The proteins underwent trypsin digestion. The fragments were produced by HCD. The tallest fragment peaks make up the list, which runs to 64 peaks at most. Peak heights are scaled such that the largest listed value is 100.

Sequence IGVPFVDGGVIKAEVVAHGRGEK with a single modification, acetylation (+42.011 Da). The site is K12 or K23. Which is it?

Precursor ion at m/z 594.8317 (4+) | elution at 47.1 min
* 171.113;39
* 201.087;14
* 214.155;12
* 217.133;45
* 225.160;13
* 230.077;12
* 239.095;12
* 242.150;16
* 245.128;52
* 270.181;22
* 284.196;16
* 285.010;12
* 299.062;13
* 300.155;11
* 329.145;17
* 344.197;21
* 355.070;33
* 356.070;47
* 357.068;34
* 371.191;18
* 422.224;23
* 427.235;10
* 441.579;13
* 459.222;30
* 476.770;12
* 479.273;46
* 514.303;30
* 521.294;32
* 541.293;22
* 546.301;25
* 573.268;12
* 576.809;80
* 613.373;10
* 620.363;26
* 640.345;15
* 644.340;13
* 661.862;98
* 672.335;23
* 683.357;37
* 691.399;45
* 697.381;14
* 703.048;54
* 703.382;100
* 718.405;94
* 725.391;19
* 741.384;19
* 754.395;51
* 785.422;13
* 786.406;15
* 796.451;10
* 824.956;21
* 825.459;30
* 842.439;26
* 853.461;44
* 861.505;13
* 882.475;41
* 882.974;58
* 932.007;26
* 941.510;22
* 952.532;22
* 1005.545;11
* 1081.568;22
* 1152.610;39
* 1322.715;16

The modification resides on K12; written in full, IGVPFVDGGVIK[+42.0106]AEVVAHGRGEK. The ions y_11^2 at 576.809, y_7 at 754.395 and y_8 at 853.461 fit K12 and not K23.

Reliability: 90%
Labelled peaks: y_20^3 isotope 703.382, y_12^2 661.862, y_13^2 718.405, y_11^2 576.809, y_17^2 isotope 882.974, y_20^3 703.048, int. PF 245.128, y_7 754.395, y_13^3 479.273, int. PF-CO 217.133, y_8 853.461, y_17^2 882.475, b_2 171.113, y_11 1152.610, y_6 683.357, int. PFVD 459.222, b_5 514.303, y_16^2 isotope 825.459, b_9 842.439, y_18^2 932.007, y_5 546.301, int. AHGR 422.224, y_10 1081.568, y_10^2 541.293, b_10 941.510, y_9 952.532, b_3 270.181, y_16^2 824.956, int. VPF 344.197, int. K[+42.0106]AE 371.191, int. VDGG 329.145, int. K[+42.0106]A 242.150, int. IK[+42.0106] 284.196, y_12 1322.715, int. AE 201.087, b_8 785.422, y_12^3 441.579, y_9^2 476.770, int. K[+42.0106]A-CO 214.155, int. DGG 230.077, int. PFVDGG 573.268, int. AEV 300.155, y_19^2 1005.545, b_6 613.373, y_15^2 796.451, y_8^2 427.235